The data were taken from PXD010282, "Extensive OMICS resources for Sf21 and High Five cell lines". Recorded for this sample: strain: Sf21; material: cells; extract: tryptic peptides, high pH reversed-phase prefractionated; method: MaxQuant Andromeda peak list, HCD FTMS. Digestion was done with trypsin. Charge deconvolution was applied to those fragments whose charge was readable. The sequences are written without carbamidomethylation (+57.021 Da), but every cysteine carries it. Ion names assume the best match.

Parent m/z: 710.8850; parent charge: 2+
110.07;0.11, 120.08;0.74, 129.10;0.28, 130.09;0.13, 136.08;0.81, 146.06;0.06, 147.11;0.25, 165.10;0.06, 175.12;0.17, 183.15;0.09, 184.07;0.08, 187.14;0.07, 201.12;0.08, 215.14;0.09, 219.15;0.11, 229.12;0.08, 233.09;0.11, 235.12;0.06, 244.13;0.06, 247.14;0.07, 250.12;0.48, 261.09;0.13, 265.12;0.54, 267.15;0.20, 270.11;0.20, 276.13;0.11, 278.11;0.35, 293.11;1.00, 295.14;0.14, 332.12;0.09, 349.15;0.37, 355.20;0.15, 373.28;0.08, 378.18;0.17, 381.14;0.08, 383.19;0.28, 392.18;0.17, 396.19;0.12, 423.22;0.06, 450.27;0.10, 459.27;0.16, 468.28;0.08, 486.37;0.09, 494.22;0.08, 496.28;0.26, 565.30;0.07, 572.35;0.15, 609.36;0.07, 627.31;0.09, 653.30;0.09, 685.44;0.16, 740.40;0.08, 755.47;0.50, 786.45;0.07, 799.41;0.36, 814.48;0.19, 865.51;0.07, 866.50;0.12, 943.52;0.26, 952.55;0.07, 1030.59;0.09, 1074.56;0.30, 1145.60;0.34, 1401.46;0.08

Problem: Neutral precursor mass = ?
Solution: From (m/z − 1.00728) × 2 we get 1419.755 Da.

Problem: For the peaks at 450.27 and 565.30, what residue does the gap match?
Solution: A gap of 115.03 fits aspartate (D), residue mass 115.03.

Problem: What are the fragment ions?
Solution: 110.07 (H immonium) | 120.08 (F immonium) | 129.10 (y1-H2O) | 130.09 (y1-NH3) | 147.11 (y1) | 267.15 (a2) | 295.14 (b2) | 378.18 (b3-H2O) | 396.19 (b3) | 450.27 (y4) | 565.30 (y5) | 799.41 (y7)

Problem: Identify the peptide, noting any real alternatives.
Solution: FFTLIPHDFGVK
ID confidence: 99%

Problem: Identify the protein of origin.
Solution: Poly [ADP-ribose] polymerase (LOC118261863, A0A9R0CTH1, Spodoptera frugiperda), residues 726 to 737; number of other genes with the same peptide: 1.